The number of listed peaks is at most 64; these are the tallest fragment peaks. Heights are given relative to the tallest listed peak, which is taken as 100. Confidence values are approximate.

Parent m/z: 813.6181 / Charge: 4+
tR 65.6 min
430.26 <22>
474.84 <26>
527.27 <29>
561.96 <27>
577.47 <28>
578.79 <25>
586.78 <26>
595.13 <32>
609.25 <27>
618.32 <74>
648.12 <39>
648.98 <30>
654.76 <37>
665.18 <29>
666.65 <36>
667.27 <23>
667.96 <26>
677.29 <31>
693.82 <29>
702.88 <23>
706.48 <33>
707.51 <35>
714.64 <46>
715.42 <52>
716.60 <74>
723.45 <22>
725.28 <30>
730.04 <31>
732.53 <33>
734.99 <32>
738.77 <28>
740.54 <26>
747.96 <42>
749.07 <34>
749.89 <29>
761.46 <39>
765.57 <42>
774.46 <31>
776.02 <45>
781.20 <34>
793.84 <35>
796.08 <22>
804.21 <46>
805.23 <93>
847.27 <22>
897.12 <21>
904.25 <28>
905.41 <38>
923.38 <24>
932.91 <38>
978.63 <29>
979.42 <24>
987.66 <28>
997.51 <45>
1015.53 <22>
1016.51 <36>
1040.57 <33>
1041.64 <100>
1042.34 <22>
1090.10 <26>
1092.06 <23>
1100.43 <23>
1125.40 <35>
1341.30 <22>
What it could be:
1. SNDLLQNC(cam)QVSEEDGRGEPAM(ox)ESSQIVSR 90%
Mass error: -1.0 ppm
Backbone bonds with an ion: 8 of 28
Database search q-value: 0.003
Neutral mass: 3250.443 Da
Cleavage: one end was not made by the enzyme
Order not fixed by the main ion series: S1-L4, L5-Q9, E13-E18, P19-A20, E22-R29
Peak identities: 905.41: y8 | 932.91: y17^2 | 665.18: y18^3 | 1040.57: y19^2 | 1090.10: y20^2 | 430.26: b4 | 1016.51: b18^2 | 1100.43: b20^2 | 923.38: b16^2 or y17-H2O^2

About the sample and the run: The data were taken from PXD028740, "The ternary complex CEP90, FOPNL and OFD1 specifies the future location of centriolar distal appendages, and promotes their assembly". The sample was prepared from Homo sapiens. Experimental condition: strain: HEK293 Flp-In T-REx; material: centrosome-nucleus complexes; extract: streptavidin pull-down (BioID). Digested with trypsin. Spectra were recorded on Orbitrap Fusion using CID fragmentation. Fragments were measured at unit resolution, so match them within 0.5 m/z.